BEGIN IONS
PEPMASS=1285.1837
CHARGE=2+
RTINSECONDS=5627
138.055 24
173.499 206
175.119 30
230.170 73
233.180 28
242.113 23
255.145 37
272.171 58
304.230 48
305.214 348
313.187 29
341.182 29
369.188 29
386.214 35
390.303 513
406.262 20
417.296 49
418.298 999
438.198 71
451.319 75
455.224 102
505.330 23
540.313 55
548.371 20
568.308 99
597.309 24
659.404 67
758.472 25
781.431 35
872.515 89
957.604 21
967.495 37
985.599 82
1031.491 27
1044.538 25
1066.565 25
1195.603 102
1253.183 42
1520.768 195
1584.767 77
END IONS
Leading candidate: [+304.2071]-IPGSVNIPLDEVGEALQM[+15.9949]NPR (prob. 0.90)
Matched intensity: 82%; Bond coverage: 9 of 20; Protein match: Thiosulfate sulfurtransferase like domain containing 3 (Tstd3, A0ABK0LHM8); Position in protein: 74-94
Fragment matches: b1 418.298, a1 390.303, tag ion 305.214, y14-CH4SO 1520.768, y11-CH4SO 1195.603, internal PGSVN 455.224, internal PGSVNI 568.308, b6 872.515, b7 985.599, y14 1584.767, b4 659.404, y2 272.171, parent-CH4SO^2 1253.183, y2-NH3 255.145, y9-CH4SO 967.495, y7-CH4SO 781.431, y3 386.214, y1 175.119, y3-NH3 369.188, internal PGSV 341.182, internal ALQ 313.187, y9 1031.491, y10-CH4SO 1066.565, b5 758.472, y5-CH4SO 597.309, internal PGS 242.113, a7 957.604

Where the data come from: Sample: Rattus norvegicus. Sample details: material: whole brain. Digested with trypsin. Recorded with HCD fragmentation (instrument: Orbitrap Fusion).